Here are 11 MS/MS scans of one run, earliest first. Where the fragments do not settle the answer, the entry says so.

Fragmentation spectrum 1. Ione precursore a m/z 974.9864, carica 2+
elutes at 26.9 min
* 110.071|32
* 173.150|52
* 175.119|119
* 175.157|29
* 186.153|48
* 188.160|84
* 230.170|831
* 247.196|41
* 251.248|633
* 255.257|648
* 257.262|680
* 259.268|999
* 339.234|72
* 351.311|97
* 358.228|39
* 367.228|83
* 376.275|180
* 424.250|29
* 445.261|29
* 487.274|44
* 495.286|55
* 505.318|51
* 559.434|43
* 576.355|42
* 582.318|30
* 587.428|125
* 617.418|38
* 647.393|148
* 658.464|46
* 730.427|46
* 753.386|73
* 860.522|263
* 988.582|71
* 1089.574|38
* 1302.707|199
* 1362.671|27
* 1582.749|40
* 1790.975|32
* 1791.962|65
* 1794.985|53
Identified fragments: no assignments
Likeliest peptide: not identified

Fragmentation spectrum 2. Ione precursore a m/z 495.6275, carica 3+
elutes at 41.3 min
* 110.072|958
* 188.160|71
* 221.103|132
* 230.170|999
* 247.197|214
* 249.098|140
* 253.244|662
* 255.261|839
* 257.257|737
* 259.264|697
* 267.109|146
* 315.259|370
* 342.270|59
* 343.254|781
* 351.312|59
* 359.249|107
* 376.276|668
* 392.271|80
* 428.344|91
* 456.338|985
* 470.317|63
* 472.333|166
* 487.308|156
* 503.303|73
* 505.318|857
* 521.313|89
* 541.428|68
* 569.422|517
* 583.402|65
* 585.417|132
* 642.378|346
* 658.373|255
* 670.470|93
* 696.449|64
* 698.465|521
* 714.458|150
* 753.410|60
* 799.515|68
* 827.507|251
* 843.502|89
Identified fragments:
mz,ion
376.276,y1
505.318,y2
658.373,y3
343.254,b1
456.338,b2
569.422,b3
698.465,b4
827.507,b5
359.249,y1-NH3
487.308,y2-H2O
315.259,a1
428.344,a2
541.428,a3
670.470,a4
799.515,a5
110.072,immonium H
230.170,whole tag
Likeliest peptide: [+229.1629]-ILLEEH[+15.9949]EK[+229.1629], moderate, 65%

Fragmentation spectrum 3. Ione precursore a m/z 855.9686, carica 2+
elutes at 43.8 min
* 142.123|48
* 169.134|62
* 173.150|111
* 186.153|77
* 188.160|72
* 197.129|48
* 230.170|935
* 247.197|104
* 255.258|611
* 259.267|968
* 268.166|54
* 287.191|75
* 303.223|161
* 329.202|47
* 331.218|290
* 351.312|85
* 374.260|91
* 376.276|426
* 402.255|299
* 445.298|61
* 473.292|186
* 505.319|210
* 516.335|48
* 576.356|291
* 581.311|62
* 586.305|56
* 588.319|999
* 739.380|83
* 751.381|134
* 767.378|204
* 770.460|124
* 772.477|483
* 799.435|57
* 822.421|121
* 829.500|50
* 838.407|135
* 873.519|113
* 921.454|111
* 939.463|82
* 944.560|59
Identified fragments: no assignments
Likeliest peptide: unassigned

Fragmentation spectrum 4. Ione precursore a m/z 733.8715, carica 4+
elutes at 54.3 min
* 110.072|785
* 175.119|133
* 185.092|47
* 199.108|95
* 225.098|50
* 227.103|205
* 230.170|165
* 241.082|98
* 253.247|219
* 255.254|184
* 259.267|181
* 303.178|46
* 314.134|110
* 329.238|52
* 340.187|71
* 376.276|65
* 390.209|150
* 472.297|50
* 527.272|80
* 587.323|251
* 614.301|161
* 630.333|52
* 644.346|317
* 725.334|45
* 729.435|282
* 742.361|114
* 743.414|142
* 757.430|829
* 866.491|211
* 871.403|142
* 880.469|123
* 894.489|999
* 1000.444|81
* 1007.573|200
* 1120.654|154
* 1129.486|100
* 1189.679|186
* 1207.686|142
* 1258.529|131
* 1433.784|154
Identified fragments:
mz,ion
175.119,y1
303.178,y2
390.209,y3
527.272,y4
614.301,y5
742.361,y6
871.403,y7
1000.444,y8
1129.486,y9
1258.529,y10
329.238,b1
472.297,b2
587.323,b3
644.346,b4
757.430,b5
894.489,b6
1007.573,b7
1120.654,b8
1207.686,b9
1433.784,b11
725.334,y6-NH3
1189.679,b9-H2O
729.435,a5
866.491,a6
185.092,int(SP)
199.108,int(PE-CO)
225.098,int(SH)
227.103,int(PE)
314.134,int(SPE)
340.187,int(PEL)
110.072,immonium H
230.170,whole tag
Likeliest peptide: [+229.1629]-VE[+14.0157]DGLHIISPELQEEEEQSHSQR, high, 85%
Chemical formula: C121[13C]4H199N34[15N]O46 | Intensity explained: 86%

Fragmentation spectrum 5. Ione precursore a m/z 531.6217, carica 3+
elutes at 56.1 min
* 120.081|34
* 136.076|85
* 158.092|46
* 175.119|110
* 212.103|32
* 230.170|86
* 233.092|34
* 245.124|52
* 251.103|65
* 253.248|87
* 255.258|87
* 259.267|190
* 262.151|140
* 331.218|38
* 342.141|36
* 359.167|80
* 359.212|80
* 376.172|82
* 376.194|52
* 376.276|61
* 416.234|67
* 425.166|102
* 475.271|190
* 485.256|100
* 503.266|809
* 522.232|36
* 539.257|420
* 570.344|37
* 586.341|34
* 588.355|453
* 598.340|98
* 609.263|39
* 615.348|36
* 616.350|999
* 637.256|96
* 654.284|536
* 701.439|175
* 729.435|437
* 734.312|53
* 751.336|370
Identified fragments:
mz,ion
175.119,y1
262.151,y2
376.194,y3
539.257,y4
654.284,y5
751.336,y6
376.172,y6 2+
359.212,b1
416.234,b2
503.266,b3
616.350,b4
729.435,b5
158.092,y1-NH3
245.124,y2-NH3
359.167,y3-NH3
522.232,y4-NH3
637.256,y5-NH3
734.312,y6-NH3
485.256,b3-H2O
598.340,b4-H2O
331.218,a1
475.271,a3
588.355,a4
701.439,a5
136.076,immonium Y
230.170,whole tag
Likeliest peptide: [+229.1629]-EGSLLLPN[+0.9840]YNSR, high, 90%
Chemical formula: C67[13C]4H114N17[15N]O23 | Intensity explained: 87%

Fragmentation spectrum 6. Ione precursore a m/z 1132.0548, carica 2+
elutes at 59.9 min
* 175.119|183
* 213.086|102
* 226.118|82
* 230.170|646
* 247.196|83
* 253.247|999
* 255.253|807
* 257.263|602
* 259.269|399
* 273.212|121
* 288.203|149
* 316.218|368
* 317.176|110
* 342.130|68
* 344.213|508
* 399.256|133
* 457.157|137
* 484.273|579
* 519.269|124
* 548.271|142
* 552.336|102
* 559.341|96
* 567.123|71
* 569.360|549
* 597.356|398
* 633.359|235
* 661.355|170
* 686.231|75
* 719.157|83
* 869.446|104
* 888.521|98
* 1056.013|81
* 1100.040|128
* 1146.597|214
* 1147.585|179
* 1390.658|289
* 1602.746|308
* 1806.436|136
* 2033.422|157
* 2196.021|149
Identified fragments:
mz,ion
175.119,y1
519.269,y4
1146.597,y10
1390.658,y12
1602.746,y14
344.213,b1
548.271,b3
661.355,b4
484.273,b3-CH4SO
597.356,b4-CH4SO
316.218,a1
633.359,a4
342.130,int(PDE)
457.157,int(PDED)
230.170,whole tag
Likeliest peptide: [+229.1629]-NM[+15.9949]GLPDEDEASVQLAWSR, moderate, 80%

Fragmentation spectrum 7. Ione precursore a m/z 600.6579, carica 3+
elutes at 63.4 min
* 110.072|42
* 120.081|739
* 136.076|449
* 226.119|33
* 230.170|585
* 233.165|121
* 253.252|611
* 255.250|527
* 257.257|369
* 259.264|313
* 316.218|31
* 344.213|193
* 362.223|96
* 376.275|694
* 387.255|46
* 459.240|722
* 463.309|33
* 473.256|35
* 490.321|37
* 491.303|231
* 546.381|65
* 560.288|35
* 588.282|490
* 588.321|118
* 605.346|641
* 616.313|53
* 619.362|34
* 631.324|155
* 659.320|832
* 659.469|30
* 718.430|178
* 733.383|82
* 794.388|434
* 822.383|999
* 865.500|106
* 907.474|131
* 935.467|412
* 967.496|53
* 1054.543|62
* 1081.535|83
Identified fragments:
mz,ion
376.275,y1
491.303,y2
605.346,y3
718.430,y4
865.500,y5
344.213,b1
459.240,b2
588.282,b3
659.320,b4
822.383,b5
935.467,b6
588.321,y3-NH3
316.218,a1
560.288,a3
631.324,a4
794.388,a5
907.474,a6
120.081,immonium F
136.076,immonium Y
230.170,whole tag
Likeliest peptide: [+229.1629]-NN[+0.9840]EAYLFINDK[+229.1629], very high, 98%
Chemical formula: C76[13C]8H128N16[15N]2O25 | Intensity explained: 75%

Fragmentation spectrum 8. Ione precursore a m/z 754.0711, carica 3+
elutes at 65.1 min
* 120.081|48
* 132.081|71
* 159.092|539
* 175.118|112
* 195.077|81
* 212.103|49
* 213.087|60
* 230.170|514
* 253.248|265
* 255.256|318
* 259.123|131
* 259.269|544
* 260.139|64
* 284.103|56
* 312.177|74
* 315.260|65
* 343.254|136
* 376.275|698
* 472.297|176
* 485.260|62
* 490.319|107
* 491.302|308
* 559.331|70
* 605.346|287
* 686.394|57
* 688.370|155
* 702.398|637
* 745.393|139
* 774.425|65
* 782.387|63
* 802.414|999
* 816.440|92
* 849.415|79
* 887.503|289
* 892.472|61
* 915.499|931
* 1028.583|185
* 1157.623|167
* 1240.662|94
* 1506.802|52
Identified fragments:
mz,ion
376.275,y1
491.302,y2
605.346,y3
702.398,y4
816.440,y5
343.254,b1
472.297,b2
559.331,b3
688.370,b4
745.393,b5
802.414,b6
915.499,b7
1028.583,b8
1157.623,b9
1240.662,b10-H2O
315.260,a1
887.503,a7
212.103,int(NP)
159.092,immonium W
230.170,whole tag
Likeliest peptide: [+229.1629]-IESEGGLIETWNPNN[+0.9840]K[+229.1629], high, 95%; [+229.1629]-IESEGGLIETWNPN[+0.9840]NK[+229.1629], very low, 5%
Chemical formula: C94[13C]8H160N22[15N]2O33 | Intensity explained: 73%

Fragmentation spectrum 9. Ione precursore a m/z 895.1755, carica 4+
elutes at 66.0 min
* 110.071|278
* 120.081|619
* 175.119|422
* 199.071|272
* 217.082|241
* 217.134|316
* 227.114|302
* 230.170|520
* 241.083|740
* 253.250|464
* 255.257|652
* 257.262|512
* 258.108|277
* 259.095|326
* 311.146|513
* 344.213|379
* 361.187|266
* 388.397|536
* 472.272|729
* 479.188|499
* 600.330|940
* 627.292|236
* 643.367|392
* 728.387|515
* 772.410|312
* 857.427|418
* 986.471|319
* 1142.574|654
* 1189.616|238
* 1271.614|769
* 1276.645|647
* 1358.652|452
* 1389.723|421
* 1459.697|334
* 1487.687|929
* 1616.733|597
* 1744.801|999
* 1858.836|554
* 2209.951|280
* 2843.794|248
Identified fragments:
mz,ion
227.114,y2
1142.574,b8
1271.614,b9
1358.652,b10
1487.687,b11
1616.733,b12
1744.801,b13
1858.836,b14
1459.697,a11
361.187,int(FNV)
110.071,immonium H
120.081,immonium F
230.170,whole tag
Likeliest peptide: [+229.1629]-RGGQQQEEESEEQNEGNSVLSGFNVEFLAH, high, 85%
Chemical formula: C147[13C]4H230N43[15N]O57 | Intensity explained: 38%

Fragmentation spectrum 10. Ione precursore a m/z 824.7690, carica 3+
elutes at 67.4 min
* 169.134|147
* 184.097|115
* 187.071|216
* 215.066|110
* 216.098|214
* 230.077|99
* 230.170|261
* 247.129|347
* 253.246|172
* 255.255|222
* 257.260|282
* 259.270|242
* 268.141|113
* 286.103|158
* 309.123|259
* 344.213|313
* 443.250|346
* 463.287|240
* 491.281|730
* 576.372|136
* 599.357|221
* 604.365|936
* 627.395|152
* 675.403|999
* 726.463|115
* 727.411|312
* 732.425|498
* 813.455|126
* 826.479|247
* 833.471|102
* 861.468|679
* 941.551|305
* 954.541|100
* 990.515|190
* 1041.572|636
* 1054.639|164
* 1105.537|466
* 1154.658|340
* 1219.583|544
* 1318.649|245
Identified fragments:
mz,ion
826.479,y5
954.541,y6
1041.572,y7
1154.658,y8
1219.583,b8
230.170,whole tag
Likeliest peptide: [+229.1629]-SC[+45.9877]PSLYRHPISQYVSTK[+229.1629] picked at isotope +2, low, 55%

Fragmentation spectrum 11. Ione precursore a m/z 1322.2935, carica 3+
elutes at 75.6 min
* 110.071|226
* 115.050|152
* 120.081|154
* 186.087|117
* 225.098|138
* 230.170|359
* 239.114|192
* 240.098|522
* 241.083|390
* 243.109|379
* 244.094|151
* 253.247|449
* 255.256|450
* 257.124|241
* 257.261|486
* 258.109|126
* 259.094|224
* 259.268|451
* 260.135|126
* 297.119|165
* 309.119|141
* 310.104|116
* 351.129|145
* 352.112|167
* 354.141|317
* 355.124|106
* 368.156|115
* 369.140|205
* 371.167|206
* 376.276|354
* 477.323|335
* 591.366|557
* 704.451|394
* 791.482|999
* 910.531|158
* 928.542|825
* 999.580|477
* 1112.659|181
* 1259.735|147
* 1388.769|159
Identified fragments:
mz,ion
376.276,y1
477.323,y2
591.366,y3
704.451,y4
791.482,y5
928.542,y6
999.580,y7
1112.659,y8
1259.735,y9
1388.769,y10
115.050,b2
243.109,b3
371.167,b4
910.531,y6-H2O
225.098,b3-H2O
354.141,b4-NH3
186.087,int(GQ)
240.098,int(QE-H2O)
241.083,int(EE-H2O)
244.094,int(NE)
257.124,int(QQ)
258.109,int(QE)
259.094,int(EE)
110.071,immonium H
120.081,immonium F
230.170,whole tag
Likeliest peptide: GGQQQEEESEEQNEGNSVLSGFNVEFLAHSLNTK[+229.1629], high, 90%
Chemical formula: C164[13C]4H259N46[15N]O64 | Intensity explained: 71%

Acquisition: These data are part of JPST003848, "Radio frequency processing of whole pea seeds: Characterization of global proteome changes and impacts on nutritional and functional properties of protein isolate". Source species: Lathyrus oleraceus subsp. oleraceus. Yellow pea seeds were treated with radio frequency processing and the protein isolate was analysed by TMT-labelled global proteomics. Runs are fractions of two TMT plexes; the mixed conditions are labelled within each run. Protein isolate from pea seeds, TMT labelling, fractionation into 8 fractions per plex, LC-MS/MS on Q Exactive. Recorded for this sample: material: seed protein isolate. Proteins were subjected to digestion with trypsin. Analysis was carried out on Q Exactive.